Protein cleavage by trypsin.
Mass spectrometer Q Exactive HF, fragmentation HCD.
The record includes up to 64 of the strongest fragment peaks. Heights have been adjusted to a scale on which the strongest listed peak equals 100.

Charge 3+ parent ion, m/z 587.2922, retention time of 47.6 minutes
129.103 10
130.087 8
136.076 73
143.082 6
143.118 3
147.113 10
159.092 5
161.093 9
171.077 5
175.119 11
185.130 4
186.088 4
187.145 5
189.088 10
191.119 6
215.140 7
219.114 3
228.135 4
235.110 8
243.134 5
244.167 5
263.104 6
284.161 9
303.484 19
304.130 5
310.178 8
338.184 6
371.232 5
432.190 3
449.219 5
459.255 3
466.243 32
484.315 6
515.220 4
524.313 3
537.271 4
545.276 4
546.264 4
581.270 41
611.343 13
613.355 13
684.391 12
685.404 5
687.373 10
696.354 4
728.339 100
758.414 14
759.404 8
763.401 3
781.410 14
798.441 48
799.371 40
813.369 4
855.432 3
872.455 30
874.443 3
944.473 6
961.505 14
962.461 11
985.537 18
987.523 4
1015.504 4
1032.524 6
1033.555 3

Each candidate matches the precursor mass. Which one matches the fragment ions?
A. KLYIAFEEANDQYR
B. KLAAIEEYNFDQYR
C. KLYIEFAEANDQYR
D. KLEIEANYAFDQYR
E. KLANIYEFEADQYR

D
The matched b and y ions number 4 for A, 6 for B, 4 for C, 13 for D and 4 for E.

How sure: 99%
Labelled peaks: {"136.08": "Y immonium", "175.12": "y1+", "186.09": "internal-AN", "191.12": "internal-AF-CO", "215.14": "internal-LE-CO", "219.11": "internal-AF", "235.11": "internal-YA", "243.13": "internal-LE", "263.10": "internal-FD", "338.18": "y2+", "371.23": "b3+", "449.22": "y3-NH3+", "466.24": "y3+", "484.32": "b4+", "581.27": "y4+", "613.36": "b5+", "684.39": "b6+", "728.34": "y5+", "781.41": "b7-NH3+", "798.44": "b7+", "799.37": "y6+", "944.47": "b8-NH3+", "961.51": "b8+", "1015.50": "b9-NH3+", "1032.52": "b9+"}